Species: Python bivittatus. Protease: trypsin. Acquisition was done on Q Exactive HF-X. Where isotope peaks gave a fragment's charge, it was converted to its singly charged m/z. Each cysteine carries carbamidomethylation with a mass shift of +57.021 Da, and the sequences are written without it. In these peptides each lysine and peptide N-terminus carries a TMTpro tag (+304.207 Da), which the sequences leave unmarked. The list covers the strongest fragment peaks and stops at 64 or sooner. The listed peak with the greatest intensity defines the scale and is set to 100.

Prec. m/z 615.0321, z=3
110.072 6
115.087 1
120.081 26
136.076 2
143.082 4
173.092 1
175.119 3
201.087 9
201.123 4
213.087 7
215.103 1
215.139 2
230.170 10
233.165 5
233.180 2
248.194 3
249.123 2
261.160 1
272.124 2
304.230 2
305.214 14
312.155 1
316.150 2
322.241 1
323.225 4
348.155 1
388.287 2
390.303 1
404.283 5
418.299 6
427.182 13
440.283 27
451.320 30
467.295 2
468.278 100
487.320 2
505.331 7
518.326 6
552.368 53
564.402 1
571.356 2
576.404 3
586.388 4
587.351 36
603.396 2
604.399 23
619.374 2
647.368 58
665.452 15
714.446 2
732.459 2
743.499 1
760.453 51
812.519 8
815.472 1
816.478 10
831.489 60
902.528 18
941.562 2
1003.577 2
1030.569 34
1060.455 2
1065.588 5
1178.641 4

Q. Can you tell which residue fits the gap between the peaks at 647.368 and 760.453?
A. Gap: 113.085 | Match: leucine or isoleucine (L/I) | Residue mass: 113.084

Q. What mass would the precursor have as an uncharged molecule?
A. The neutral mass is 1842.074 Da, from (m/z − 1.00728) × 3.

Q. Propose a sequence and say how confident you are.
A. {"VNELAAEFITK": 0.99}

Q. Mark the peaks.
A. 451.32 y1, 552.37 y2, 665.45 y3, 812.52 y4, 941.56 y5, 404.28 b1, 518.33 b2, 647.37 b3, 760.45 b4, 831.49 b5, 902.53 b6, 1178.64 b8, 619.37 a3, 732.46 a4, 115.09 int AA-CO, 143.08 int AA, 173.09 int AE-CO, 201.09 int AE, 215.14 int IT, 233.17 int FI-CO, 261.16 int FI, 272.12 int AAE, 348.16 int AEF, 120.08 imm(F), 305.21 whole tag

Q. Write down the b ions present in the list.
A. b1, b2, b3, b4, b5, b6 and b8.

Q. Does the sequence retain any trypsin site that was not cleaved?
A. None.